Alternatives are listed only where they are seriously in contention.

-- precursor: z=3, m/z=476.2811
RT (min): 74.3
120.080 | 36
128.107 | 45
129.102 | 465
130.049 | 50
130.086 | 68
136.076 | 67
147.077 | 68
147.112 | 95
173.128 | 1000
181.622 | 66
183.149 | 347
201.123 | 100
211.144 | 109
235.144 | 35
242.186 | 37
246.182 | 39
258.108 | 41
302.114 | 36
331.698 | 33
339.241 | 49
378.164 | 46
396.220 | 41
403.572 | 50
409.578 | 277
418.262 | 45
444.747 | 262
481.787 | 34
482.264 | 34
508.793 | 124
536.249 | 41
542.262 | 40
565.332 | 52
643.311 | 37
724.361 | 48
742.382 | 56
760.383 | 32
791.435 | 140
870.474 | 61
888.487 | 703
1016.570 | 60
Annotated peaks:
ion	m/z
y1	147.112
y2	246.182
y4	418.262
y5	565.332
y7	791.435
y7++	396.220
y8	888.487
y8++	444.747
y9	1016.570
y9++	508.793
y11+++	409.578
b2	201.123
y1-H2O	129.102
y1-NH3	130.086
y8-H2O	870.474
a2	173.128
int. IP-CO	183.149
int. IP	211.144
int. IK	242.186
int. PIK	339.241
int. PPEFA	542.262
int. PPEFAT	643.311
F immonium	120.080
Proposed peptide: SIPIKPPEFATVK
Probability: 0.99
PTMs: none; Molecular formula: C68H111N15O18; Calculated mass: 1425.8232 Da; Share of listed intensity explained: 84%; Bonds covered: 8 of 12; Measured neutral mass: 1425.821 Da; Cleavage: one end was not made by the enzyme

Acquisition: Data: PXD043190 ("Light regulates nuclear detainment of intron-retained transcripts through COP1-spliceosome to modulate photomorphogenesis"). Taxon: Arabidopsis thaliana. Experimental condition: genotype: DCS1 overexpression (YFP tag); treatment: immunoprecipitation bait DCS1 (YFP tag). Proteolytic enzyme: trypsin. The peptide ions were fragmented by HCD; the mass spectrometer was Orbitrap Fusion.